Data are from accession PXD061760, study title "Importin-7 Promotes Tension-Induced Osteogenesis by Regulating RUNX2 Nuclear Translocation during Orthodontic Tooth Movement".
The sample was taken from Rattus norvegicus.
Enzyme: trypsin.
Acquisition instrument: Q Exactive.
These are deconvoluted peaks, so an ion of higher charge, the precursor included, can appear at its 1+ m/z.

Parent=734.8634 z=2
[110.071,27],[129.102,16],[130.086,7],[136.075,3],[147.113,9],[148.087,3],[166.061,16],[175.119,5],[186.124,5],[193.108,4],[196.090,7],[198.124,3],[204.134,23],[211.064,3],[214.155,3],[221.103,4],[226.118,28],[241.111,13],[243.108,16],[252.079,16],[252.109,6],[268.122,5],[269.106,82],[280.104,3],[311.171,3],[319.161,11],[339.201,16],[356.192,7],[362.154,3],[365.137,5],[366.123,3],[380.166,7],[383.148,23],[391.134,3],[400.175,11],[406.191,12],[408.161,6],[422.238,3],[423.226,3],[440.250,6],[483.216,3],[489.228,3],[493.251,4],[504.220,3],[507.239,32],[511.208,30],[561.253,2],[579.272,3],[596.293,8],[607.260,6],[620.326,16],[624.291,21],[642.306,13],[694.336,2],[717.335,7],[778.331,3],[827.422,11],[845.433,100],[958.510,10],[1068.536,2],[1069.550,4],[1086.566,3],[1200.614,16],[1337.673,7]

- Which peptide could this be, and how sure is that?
  MHNQIPQITSDGK
Match confidence: near certain, 99%

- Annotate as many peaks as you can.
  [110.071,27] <immonium H>,[129.102,16] <y1-H2O>,[130.086,7] <y1-NH3>,[136.075,3] <unassigned>,[147.113,9] <y1>,[148.087,3] <unassigned>,[166.061,16] <unassigned>,[175.119,5] <unassigned>,[186.124,5] <y2-H2O>,[193.108,4] <unassigned>,[196.090,7] <unassigned>,[198.124,3] <int(PQ-CO)>,[204.134,23] <y2>,[211.064,3] <unassigned>,[214.155,3] <unassigned>,[221.103,4] <unassigned>,[226.118,28] <int(PQ)>,[241.111,13] <a2>,[243.108,16] <int(NQ)>,[252.079,16] <unassigned>,[252.109,6] <int(HN)>,[268.122,5] <unassigned>,[269.106,82] <b2>,[280.104,3] <unassigned>,[311.171,3] <unassigned>,[319.161,11] <y3>,[339.201,16] <int(QIP)>,[356.192,7] <int(NQI)>,[362.154,3] <unassigned>,[365.137,5] <b3-H2O>,[366.123,3] <b3-NH3>,[380.166,7] <int(HNQ)>,[383.148,23] <b3>,[391.134,3] <unassigned>,[400.175,11] <unassigned>,[406.191,12] <y4>,[408.161,6] <unassigned>,[422.238,3] <unassigned>,[423.226,3] <y8^2+>,[440.250,6] <int(PQIT)>,[483.216,3] <unassigned>,[489.228,3] <y5-H2O>,[493.251,4] <int(HNQI)>,[504.220,3] <unassigned>,[507.239,32] <y5>,[511.208,30] <b4>,[561.253,2] <unassigned>,[579.272,3] <unassigned>,[596.293,8] <a5>,[607.260,6] <b5-NH3>,[620.326,16] <y6>,[624.291,21] <b5>,[642.306,13] <int(PQITSD)>,[694.336,2] <unassigned>,[717.335,7] <unassigned>,[778.331,3] <unassigned>,[827.422,11] <y8-H2O>,[845.433,100] <y8>,[958.510,10] <y9>,[1068.536,2] <unassigned>,[1069.550,4] <y10-NH3>,[1086.566,3] <y10>,[1200.614,16] <y11>,[1337.673,7] <y12>